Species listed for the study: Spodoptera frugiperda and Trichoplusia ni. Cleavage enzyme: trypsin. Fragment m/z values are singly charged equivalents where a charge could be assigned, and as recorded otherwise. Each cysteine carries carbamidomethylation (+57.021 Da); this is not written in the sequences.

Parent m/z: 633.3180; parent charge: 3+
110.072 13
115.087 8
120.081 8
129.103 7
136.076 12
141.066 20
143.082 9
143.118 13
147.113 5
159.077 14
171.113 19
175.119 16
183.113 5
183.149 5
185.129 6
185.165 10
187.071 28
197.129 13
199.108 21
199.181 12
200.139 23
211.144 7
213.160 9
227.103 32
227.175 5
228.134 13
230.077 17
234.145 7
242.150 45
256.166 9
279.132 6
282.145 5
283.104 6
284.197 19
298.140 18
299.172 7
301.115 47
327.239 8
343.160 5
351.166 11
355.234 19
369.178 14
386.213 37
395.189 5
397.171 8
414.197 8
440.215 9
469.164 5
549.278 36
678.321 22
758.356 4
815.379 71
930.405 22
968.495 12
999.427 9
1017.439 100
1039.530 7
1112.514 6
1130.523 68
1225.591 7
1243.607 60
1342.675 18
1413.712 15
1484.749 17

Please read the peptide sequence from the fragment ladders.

The precursor at m/z 633.3180, charge 3+, has a neutral mass of 1896.932 Da.

y series, read from the C-terminus, starting from water plus a proton (19.018):
y1 175.119: +156.101 = R
y3 386.213: +211.094 = a mass that would fit N + P
y4 549.278: +163.065 = Y
y5 678.321: +129.043 = E
y6 815.379: +137.058 = H
y7 930.405: +115.026 = D
y8 1017.439: +87.034 = S
y9 1130.523: +113.084 = L/I
y10 1243.607: +113.084 = L/I
y11 1342.675: +99.068 = V
y12 1413.712: +71.037 = A
y13 1484.749: +71.037 = A
Remaining mass between the last y ion and MH+: 413.19 = an unresolved gap

From a start of one proton (1.007), the b ions read from the N-terminal end:
b? 187.071: +186.064 = a mass that would fit W, or A + D, or E + G
b? 301.115: +114.044 = N
b? 414.197: +113.082 = L/I

These singly charged ions give only part of the sequence: [gap 186.064]NLAAVLLSDHEY[gap 211.094]R. I and L are not distinguished.

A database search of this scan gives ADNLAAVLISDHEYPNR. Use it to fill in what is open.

Gap 186.064 -> AD (186.064)
Gap 211.094 -> PN (211.096)
Whole peptide: calculated 1896.933 Da, measured 1896.932.

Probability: 0.99
Interpreted peaks: 1017.439 (y8), 815.379 (y6), 1130.523 (y9), 1243.607 (y10), 301.115 (b3), 242.150 (internal AAV), 386.213 (y3), 549.278 (y4), 187.071 (b2), 200.139 (internal NL-CO), 678.321 (y5), 930.405 (y7), 355.234 (internal LAAV), 171.113 (internal AV), 284.197 (internal AVL), 1342.675 (y11), 230.077 (internal DN), 1484.749 (y13), 175.119 (y1), 1413.712 (y12), 159.077 (a2), 143.118 (internal AV-CO), 110.072 (immonium H), 228.134 (internal NL), 199.181 (internal LI-CO), 136.076 (immonium Y), 185.165 (internal VL-CO), 213.160 (internal VL), 143.082 (internal AA), 256.166 (internal LAA), 999.427 (y8-H2O), 414.197 (b4), 115.087 (internal AA-CO), 397.171 (b4-NH3), 299.172 (internal NLA), 1225.591 (y10-H2O), 283.104 (b3-H2O), 185.129 (internal LA), 1112.514 (y9-H2O), 227.175 (internal LI), 343.160 (internal DNL), 469.164 (internal SDHE)